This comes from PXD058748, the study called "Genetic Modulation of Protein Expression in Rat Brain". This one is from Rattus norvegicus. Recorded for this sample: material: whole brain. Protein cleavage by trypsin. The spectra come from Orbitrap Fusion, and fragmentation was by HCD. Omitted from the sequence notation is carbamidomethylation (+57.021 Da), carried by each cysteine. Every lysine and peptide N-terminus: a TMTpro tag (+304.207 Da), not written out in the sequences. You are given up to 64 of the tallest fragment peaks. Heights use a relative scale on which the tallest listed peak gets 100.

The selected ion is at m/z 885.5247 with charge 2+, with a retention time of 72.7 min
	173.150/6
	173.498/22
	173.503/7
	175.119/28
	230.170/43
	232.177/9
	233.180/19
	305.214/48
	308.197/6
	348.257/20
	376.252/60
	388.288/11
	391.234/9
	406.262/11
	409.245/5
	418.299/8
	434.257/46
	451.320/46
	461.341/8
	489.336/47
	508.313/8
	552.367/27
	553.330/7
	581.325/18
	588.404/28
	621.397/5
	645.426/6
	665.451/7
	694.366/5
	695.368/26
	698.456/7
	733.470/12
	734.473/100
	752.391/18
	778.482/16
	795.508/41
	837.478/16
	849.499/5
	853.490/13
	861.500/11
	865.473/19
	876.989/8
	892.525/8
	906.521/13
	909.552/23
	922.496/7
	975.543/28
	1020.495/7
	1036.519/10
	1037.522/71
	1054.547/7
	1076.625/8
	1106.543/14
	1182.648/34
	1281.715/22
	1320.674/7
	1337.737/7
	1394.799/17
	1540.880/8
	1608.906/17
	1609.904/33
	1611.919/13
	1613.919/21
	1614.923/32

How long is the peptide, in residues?
Its length is 14 residues.

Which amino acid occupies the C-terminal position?
Arginine (R)

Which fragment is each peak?
175.119	y1
305.214	whole tag
308.197	internal PPL
348.257	a1
376.252	b1
409.245	internal PPLT
461.341	a2
489.336	b2
508.313	internal PPLTV
588.404	b3
621.397	internal PPLTVI
645.426	b4
698.456	y6
778.482	y7-NH3
795.508	y7
861.500	b6
892.525	y8-NH3
909.552	y8
975.543	b7
1182.648	y11
1281.715	y12
1394.799	y13

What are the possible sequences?
ALVGSENPPLTVIR (firm)

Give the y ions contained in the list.
y1, y6, y7, y8, y11, y12 and y13.

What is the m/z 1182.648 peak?
m/z 1182.648 is assigned as y11, that is, the last 11 residues (GSENPPLTVIR), charge 1+.

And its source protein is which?
IQ motif containing GTPase activating protein 2 (Iqgap2, A0A8I6AM38), residues 772 to 785.

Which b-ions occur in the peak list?
b1, b2, b3, b4, b6 and b7.